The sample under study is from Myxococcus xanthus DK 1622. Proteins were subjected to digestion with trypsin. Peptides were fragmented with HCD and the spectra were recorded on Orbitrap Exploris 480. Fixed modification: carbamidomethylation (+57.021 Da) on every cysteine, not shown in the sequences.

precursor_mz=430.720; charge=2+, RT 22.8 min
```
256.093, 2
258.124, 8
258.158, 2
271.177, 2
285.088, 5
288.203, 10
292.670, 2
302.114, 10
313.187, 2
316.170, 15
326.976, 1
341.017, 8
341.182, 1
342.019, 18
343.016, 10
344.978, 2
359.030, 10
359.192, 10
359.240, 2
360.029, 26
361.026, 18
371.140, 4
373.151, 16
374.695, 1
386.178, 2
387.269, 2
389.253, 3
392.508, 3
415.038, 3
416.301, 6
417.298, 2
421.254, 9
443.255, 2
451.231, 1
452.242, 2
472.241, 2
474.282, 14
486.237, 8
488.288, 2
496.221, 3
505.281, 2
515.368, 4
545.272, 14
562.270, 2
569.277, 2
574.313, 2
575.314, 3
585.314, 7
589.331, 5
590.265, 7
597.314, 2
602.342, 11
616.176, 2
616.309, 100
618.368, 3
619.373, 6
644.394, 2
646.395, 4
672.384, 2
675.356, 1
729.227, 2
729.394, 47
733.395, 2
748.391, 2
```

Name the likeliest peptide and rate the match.
MLAWDPK
Match probability: 0.98

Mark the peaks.
y3 +DPK at 359.192; y4 +W at 545.272; y5 +A at 616.309; y6 +L at 729.394; b3 +MLA at 316.170; y3-H2O at 341.182; internal AWD at 373.151; internal LAWD at 486.237

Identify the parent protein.
Aconitate hydratase (acnA, Q1DCK3), residues 64 to 70.

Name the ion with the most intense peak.
The ion y5 gives the peak at m/z 616.309; it corresponds to the last 5 residues (AWDPK), charge 1+.